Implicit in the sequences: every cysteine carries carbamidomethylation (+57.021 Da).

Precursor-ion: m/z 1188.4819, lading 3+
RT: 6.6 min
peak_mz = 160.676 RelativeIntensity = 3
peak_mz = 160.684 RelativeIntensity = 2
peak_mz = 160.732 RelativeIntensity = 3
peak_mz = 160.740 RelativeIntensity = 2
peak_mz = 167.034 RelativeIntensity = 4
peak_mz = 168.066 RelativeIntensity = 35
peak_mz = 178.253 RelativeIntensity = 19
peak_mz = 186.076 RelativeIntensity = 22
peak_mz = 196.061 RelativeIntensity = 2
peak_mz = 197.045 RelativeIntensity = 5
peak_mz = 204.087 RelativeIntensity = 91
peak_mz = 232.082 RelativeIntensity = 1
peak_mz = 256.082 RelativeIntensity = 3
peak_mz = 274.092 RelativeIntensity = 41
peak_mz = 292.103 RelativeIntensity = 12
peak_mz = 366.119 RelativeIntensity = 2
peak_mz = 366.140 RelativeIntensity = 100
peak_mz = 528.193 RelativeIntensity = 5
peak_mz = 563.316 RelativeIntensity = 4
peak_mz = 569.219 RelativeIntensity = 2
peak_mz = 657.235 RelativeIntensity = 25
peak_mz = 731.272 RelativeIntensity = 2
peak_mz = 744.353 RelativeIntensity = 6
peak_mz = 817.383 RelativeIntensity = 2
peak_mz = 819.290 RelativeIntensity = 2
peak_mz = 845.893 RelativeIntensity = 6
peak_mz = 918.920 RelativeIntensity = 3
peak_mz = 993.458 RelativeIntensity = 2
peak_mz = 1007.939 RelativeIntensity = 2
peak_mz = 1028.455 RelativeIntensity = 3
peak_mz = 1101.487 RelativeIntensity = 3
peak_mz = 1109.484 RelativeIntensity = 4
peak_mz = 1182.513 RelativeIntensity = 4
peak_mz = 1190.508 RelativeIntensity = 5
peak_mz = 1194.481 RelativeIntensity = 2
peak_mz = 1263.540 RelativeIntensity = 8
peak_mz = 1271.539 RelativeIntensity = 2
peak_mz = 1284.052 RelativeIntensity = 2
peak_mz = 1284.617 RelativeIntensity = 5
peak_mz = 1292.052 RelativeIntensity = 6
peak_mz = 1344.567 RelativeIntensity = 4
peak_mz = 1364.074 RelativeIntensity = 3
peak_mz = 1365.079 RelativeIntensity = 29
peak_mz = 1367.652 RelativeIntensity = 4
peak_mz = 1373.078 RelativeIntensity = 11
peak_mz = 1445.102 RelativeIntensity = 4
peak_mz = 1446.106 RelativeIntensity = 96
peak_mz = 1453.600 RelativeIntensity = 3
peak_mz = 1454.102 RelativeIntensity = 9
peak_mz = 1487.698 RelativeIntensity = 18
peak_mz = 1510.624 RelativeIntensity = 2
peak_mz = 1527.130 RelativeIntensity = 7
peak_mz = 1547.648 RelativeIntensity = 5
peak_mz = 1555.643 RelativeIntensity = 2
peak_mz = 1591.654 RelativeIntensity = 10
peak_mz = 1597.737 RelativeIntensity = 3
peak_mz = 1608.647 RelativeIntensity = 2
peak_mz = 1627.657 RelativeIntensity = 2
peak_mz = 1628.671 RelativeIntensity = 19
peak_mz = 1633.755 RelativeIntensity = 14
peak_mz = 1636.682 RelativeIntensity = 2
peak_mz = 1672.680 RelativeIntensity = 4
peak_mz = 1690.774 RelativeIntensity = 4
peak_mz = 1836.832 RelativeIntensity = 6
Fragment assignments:
366.140,oxonium HexHexNAc
204.087,oxonium HexNAc
274.092,oxonium NeuAc-H2O
168.066,oxonium HexNAc-2H2O
657.235,oxonium HexHexNAcNeuAc
186.076,oxonium HexNAc-H2O
1487.698,Y1
292.103,oxonium NeuAc
845.893,Y2++
744.353,Y1++
1284.617,Y0
528.193,oxonium Hex2HexNAc
1690.774,Y2
563.316,y5
817.383,b7-H2O
1007.939,Y4++
993.458,y9
Ranked matches: {"YKNNSDISSTR carrying about 2279 Da of N-glycan of unsettled composition": 0.90}
Measured neutral mass: 3562.424 Da

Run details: Organism of origin: Homo sapiens. For digestion, trypsin was used. Peptides were fragmented with HCD and the spectra were recorded on Orbitrap Fusion Lumos.